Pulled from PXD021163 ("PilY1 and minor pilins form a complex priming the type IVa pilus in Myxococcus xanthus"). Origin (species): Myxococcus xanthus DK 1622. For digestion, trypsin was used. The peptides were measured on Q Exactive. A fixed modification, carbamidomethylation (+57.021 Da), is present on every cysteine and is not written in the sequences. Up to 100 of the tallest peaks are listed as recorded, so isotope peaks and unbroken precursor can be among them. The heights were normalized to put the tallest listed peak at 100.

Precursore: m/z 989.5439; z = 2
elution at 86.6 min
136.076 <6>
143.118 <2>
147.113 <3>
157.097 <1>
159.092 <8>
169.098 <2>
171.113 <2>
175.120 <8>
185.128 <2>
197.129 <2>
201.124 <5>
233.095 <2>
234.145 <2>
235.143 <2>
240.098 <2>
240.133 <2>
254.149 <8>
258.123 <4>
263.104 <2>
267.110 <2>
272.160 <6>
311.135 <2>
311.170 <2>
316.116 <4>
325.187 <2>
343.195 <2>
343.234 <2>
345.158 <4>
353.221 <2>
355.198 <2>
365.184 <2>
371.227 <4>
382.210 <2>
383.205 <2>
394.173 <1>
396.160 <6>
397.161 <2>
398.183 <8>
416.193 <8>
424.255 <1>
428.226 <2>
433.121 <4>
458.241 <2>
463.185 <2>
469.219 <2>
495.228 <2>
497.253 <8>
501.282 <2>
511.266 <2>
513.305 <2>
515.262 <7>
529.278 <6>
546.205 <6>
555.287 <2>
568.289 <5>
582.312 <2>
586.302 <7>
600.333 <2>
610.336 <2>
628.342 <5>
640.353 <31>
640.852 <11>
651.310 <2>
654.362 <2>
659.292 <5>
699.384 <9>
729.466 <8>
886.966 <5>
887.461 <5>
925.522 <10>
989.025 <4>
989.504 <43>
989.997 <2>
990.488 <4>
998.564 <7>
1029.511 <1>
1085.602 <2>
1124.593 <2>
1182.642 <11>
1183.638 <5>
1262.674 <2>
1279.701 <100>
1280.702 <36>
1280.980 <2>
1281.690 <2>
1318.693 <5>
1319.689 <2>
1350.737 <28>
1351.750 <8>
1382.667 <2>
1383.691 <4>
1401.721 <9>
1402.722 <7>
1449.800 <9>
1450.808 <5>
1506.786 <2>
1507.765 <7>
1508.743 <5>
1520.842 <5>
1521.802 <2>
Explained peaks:
mz,ion
143.118,internal AV-28
159.092,Imm-W
169.098,internal AP
171.113,internal AV
175.120,y1
201.124,b2
254.149,b3-18
258.123,internal AW
272.160,b3
325.187,internal TIQ-18
343.195,internal TIQ
345.158,internal SAW
416.193,internal SAWA
428.226,internal AWAV
458.241,b4
501.282,a5
511.266,b5-18
529.278,b5
610.336,b6-18
628.342,b6
640.353,y12^2
640.852,y12^2 isotope
699.384,b7
729.466,y6
998.564,y9
1085.602,y10
1182.642,y11
1183.638,y11 isotope
1262.674,y12-17
1279.701,y12
1280.702,y12 isotope
1350.737,y13
1351.750,y13 isotope
1449.800,y14
1450.808,y14 isotope
1520.842,y15
Putative peptide: LSAWAVAPPSPGDITIQVR [firm, 99%]
Modified residues: none
Molecular formula: C90H144N24O26
Bond coverage: 11 of 18
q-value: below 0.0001
Protein's organism: Myxococcus xanthus
Precursor neutral mass: 1977.073 Da
Residues the ladder does not order: L1-S2, P11-D13, I14-V18